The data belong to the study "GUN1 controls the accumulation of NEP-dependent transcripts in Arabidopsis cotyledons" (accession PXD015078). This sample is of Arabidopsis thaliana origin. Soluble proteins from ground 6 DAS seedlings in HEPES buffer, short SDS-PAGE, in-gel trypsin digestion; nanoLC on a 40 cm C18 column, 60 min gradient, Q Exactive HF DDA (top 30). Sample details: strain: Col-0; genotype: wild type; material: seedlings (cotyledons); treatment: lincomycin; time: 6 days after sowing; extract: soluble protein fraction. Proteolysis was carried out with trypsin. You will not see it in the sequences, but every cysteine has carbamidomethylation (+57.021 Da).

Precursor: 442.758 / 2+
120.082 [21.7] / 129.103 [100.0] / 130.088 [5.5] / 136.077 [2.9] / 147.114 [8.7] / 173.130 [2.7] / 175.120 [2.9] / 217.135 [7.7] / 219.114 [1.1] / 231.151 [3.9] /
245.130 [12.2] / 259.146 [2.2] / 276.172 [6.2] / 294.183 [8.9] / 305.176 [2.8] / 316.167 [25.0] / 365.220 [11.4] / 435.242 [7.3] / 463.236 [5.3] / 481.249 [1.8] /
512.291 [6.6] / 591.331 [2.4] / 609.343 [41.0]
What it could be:
* FKPFAFK (prob. 99%)
Molecular formula: C47H65N9O8 | Backbone bonds with an ion: 5 of 6 | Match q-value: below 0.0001 | Neutral mass: 883.501 Da
Assignments: 147.114 = y1 | 294.183 = y2 | 365.220 = y3 | 512.291 = y4 | 609.343 = y5 | 305.176 = y5^2 | 276.172 = b2 | 591.331 = b5 | 129.103 = y1-H2O | 130.088 = y1-NH3 | 259.146 = b2-NH3 | 217.135 = PF-CO internal | 219.114 = FA internal | 245.130 = PF internal | 316.167 = PFA internal | 463.236 = PFAF internal | 120.082 = F immonium